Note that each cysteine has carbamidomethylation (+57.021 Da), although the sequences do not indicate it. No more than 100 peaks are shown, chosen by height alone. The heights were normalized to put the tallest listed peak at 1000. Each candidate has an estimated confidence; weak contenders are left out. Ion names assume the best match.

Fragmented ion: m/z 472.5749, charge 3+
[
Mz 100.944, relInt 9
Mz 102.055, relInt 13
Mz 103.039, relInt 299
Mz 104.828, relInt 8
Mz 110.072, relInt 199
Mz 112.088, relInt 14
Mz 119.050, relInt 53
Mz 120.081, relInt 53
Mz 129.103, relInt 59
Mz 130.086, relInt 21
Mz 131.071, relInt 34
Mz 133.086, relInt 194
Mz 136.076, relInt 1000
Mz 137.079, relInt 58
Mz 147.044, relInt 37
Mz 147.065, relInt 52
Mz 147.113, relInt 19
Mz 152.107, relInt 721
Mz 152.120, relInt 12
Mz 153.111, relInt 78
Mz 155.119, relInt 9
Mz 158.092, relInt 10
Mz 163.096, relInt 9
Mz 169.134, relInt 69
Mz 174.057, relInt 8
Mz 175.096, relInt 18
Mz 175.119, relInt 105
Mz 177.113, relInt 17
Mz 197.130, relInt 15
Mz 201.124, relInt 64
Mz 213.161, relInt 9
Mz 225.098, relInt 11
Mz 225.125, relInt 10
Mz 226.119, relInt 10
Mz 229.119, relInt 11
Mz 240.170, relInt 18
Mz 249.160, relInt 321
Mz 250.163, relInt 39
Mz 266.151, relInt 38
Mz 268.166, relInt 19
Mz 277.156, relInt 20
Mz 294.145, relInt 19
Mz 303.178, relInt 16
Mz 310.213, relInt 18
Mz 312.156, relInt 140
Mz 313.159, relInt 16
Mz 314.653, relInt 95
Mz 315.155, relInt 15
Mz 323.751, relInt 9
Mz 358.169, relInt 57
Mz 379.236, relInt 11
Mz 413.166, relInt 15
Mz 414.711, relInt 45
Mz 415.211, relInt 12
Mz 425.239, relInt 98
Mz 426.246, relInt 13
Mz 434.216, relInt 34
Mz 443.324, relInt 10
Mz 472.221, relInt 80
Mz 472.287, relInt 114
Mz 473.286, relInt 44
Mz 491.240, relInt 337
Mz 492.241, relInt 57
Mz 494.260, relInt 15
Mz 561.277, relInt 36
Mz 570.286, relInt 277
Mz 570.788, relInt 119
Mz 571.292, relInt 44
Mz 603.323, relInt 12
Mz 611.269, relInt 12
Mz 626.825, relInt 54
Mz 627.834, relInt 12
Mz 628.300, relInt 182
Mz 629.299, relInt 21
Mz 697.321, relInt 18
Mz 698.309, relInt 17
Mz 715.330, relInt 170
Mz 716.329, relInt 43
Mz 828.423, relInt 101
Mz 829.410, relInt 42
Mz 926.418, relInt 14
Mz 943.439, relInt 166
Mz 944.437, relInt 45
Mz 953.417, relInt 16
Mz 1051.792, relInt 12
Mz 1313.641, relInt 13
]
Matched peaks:
y1 +R	175.12
y2 +Q	303.18
y3 +M	434.22
y4 +G	491.24
y5 +H	628.30
y5++	314.65
y6 +S	715.33
y6++	358.17
y7 +L	828.42
y7++	414.71
y8 +D	943.44
y8+++	315.16
y9++ +K[+68.0262]	570.29
y10++ +I	626.83
b2 +YI	277.16
y1-NH3	158.09
y5-NH3	611.27
y6-H2O	697.32
y6-NH3	698.31
y8-NH3	926.42
y9-H2O++	561.28
a2	249.16
internal LS	201.12
internal SH	225.10
internal DL	229.12
internal IK[+68.0262]	310.21
internal K[+68.0262]D	312.16
internal IK[+68.0262]D	425.24
Imm-H	110.07
Imm-R-NH3	112.09
Imm-Y	136.08
Imm-Y iso1	137.08
a2 iso1	250.16
internal K[+68.0262]D iso1	313.16
y7++ iso1	415.21
internal IK[+68.0262]D iso1	426.25
y4 iso1	492.24
y9++ iso1	570.79
y9++ iso2	571.29
y5 iso1	629.30
y6 iso1	716.33
y8 iso1	944.44
Assignment: YIK[+68.0262]DLSHGMQR - 0.99
PTMs: crotonylation on K3 | Elemental formula: C62H98N18O18S | Error: +0.1 ppm | Explained intensity: 64% | Bond coverage: 10 of 10 | Source protein: Peptide methionine sulfoxide reductase MsrB (msrB, P0A748) | Species: Escherichia coli

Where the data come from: Source species: Escherichia coli. Recorded for this sample: material: whole-cell protein; genotype: wild type; extract: crotonyl-lysine peptide enrichment. Digestion was done with trypsin. The spectra come from Q Exactive, and fragmentation was by HCD.